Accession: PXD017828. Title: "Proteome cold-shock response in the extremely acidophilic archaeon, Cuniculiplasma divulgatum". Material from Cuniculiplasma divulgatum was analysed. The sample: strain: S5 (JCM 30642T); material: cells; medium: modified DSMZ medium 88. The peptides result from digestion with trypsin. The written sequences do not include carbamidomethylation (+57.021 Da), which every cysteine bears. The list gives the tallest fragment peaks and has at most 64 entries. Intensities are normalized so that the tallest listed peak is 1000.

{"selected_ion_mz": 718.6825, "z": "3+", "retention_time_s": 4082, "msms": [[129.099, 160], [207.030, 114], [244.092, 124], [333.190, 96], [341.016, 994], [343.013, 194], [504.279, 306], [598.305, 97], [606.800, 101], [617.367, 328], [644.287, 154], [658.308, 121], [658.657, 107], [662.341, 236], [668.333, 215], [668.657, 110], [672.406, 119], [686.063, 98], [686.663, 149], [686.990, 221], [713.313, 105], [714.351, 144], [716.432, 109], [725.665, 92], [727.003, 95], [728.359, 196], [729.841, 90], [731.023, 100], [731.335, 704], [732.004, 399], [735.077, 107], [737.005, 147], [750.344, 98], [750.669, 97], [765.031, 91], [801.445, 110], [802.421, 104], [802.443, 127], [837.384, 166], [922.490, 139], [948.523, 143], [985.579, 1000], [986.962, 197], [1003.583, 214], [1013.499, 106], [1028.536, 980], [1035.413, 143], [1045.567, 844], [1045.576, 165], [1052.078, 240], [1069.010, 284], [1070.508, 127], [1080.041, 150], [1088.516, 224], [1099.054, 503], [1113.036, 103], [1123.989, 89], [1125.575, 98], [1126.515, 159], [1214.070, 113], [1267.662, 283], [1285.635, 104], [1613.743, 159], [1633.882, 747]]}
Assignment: GFSTGIGDYDIPENAISEIR
P(correct): 60%
Annotation:
  504.279 y4
  617.367 y5
  802.443 y7
  1028.536 y9
  1126.515 b11